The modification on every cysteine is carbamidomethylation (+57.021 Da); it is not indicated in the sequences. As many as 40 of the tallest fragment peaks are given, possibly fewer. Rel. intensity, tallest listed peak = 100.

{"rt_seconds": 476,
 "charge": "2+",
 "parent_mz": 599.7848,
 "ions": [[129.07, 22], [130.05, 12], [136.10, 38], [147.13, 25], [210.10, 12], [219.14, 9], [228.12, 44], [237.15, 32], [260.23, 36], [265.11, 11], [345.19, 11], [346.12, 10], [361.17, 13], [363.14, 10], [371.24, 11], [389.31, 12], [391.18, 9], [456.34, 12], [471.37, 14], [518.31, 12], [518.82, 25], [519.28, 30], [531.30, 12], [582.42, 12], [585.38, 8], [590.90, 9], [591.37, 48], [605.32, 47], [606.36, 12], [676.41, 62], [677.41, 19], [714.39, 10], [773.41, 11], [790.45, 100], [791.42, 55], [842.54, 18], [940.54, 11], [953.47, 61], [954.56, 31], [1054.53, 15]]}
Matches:
1. GSTYNASEEIK (99%)
Chemical formula: C50H79N13O21
Precursor mass error: +3.1 ppm
Share of listed intensity explained: 69%
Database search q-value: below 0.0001
Source protein: Tubulin/FtsZ GTPase (Nmar_1262, A9A1H9)
Residues: 67-77
Protein's organism: Nitrosopumilus maritimus
Neutral mass: 1197.555 Da
Residues whose order the peaks leave open: G1-S2
Assigned peaks:
mz,ion
147.13,y(1)
260.23,y(2)
389.31,y(3)
518.31,y(4)
605.32,y(5)
676.41,y(6)
790.45,y(7)
953.47,y(8)
1054.53,y(9)
129.07,y(1)-H2O
371.24,y(3)-H2O
773.41,y(7)-NH3
518.82,y(9)-H2O²⁺
228.12,b(3)-H2O
391.18,b(4)-H2O
590.90,precursor-H2O²⁺
136.10,Y immonium
606.36,y(5) M+1
677.41,y(6) M+1
791.42,y(7) M+1
954.56,y(8) M+1

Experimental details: Taxon: Nitrosopumilus maritimus SCM1. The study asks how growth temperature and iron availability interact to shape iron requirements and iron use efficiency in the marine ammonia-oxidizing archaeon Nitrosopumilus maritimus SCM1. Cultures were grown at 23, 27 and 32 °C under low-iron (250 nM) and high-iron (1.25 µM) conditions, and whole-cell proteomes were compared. The digesting enzyme was trypsin. Tandem mass spectra were obtained on Orbitrap Fusion. Fragment tolerance: 0.5 m/z.